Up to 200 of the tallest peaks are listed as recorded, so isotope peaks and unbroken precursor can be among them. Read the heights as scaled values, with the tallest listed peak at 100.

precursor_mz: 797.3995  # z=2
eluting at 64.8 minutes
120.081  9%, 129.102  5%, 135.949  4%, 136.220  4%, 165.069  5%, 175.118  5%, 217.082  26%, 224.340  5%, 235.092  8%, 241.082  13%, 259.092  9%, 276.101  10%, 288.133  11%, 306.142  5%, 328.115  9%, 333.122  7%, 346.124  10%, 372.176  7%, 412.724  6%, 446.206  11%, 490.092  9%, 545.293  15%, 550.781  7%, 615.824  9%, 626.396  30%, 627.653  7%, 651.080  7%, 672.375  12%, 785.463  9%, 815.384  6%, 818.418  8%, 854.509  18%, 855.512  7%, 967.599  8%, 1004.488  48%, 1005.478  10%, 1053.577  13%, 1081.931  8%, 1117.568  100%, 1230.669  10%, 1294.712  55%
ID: M[+15.9949]QGIKMLGELLEES (almost certain, 99%)
Modifications: oxidation on M1
Formula: C67H116N16O24S2
Monoisotopic mass: 1592.7790 Da
Share of listed intensity explained: 53%
Bonds covered: 8 of 13
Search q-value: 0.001
Protein: TNFAIP3-interacting protein 1 (TNIP1, Q15025)
Position in protein: 39-52
Residues whose order the peaks leave open: M1-Q2, K5-L7, G8-E9, E13-S14
What each peak is:
1117.57	b10
1004.49	b9
217.08	y2-H2O
241.08	internal EE-H2O
1053.58	b10-CH4SO
446.21	b4
1230.67	b11
346.12	y3-H2O
276.10	b2
615.82	b11 2+
259.09	internal EE
235.09	y2
818.42	b7
333.12	b3
372.18	internal LEE
550.78	b10-NH3 2+

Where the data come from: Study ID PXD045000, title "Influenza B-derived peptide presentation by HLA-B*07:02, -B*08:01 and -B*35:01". Species sampled: Homo sapiens. Sample details: strain: C1R.B*07:02; material: B-lymphoblastoid cells; genotype: transfected with HLA-B*07:02; treatment: uninfected; extract: HLA class I peptides immunopurified with W6/32 antibody; fraction: pool 5. There was no protease digestion in this experiment. The mass spectrometer used for acquisition was Q Exactive.